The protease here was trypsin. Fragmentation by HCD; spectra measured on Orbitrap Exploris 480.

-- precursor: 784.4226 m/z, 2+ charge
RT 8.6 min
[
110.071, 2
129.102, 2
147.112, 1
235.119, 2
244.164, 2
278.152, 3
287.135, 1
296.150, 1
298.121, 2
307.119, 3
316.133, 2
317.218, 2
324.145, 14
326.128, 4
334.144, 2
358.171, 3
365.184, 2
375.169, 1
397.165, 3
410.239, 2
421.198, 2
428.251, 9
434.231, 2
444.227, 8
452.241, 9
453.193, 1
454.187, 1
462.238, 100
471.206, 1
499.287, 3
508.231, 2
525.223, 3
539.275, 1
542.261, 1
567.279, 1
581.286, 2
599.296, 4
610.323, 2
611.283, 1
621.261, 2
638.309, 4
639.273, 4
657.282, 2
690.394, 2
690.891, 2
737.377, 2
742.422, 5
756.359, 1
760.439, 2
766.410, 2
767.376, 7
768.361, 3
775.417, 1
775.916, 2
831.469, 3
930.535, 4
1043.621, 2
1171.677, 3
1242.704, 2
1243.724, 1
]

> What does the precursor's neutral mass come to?
From (m/z − 1.00728) × 2 we get 1566.831 Da.

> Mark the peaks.
y1 +K at 147.112, y10 at 831.469, y11 +V at 930.535, y12 +I at 1043.621, y14 +GA at 1171.677, y15 +A at 1242.704, y16^2 +H at 690.394, b3 +MGH at 326.128, b4 +A at 397.165, b5 +G at 454.187, b6 +A at 525.223, b7 +I at 638.309, b8 +V at 737.377, y1-18 at 129.102, y9-18 at 742.422, precursor-18^2 at 775.417, precursor-17^2 at 775.916, H immonium at 110.071, y16^2 iso1 at 690.891

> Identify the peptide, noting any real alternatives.
MGHAGAIVAGGKGTAAAK
Probability: 99%
Alternatives: none found

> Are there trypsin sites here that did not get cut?
1 (after K12).

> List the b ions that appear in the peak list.
b3, b4, b5, b6, b7 and b8.

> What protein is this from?
Succinate--CoA ligase [ADP-forming] subunit alpha (sucD, B2UMH4), residues 247 to 264.